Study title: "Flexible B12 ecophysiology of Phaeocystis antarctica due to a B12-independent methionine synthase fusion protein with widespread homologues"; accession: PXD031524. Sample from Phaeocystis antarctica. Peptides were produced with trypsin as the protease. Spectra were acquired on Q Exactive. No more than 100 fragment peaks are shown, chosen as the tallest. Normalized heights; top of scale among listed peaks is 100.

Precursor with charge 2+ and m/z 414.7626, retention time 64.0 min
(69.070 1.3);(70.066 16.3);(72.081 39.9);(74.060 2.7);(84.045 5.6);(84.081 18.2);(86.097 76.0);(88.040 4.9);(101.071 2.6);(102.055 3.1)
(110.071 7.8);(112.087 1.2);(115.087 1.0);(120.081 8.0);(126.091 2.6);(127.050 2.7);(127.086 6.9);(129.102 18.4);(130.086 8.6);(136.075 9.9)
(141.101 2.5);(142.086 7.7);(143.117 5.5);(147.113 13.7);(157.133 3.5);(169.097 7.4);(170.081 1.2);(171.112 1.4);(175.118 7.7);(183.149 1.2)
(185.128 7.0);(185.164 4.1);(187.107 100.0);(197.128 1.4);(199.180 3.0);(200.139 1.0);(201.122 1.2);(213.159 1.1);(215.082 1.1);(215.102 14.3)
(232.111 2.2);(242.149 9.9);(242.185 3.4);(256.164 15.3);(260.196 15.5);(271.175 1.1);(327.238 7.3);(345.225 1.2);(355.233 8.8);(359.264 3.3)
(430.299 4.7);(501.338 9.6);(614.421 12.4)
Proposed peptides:
#1 DVLAAVLK: 0.99
Modified residues: none
Chemical formula: C38H69N9O11
Calculated monoisotopic mass: 827.5117 Da
Precursor error: -1.2 ppm
Share of listed intensity explained: 77%
Bonds covered: 6 of 7
Source protein: AMP-dependent synthetase/ligase domain-containing protein (PANT1444_LOCUS4077, A0A7S0E5H2)
Residues: 265-272
Order taken from the database: D1-V2
Peak labels: 72.081 [immonium V]; 84.081 [immonium K-NH3]; 86.097 [immonium L/I]; 88.040 [a1+]; 129.102 [y1-H2O+]; 130.086 [y1-NH3+]; 143.117 [int AV-CO]; 147.113 [y1+]; 157.133 [int LA-CO]; 171.112 [int AV]; 185.128 [int LA]; 185.164 [int VL-CO]; 187.107 [a2+]; 213.159 [int VL]; 215.102 [b2+]; 242.149 [int AAV]; 242.185 [y2-H2O+]; 256.164 [int LAA]; 260.196 [y2+]; 355.233 [int VLAA]; 359.264 [y3+]; 430.299 [y4+]; 501.338 [y5+]; 614.421 [y6+]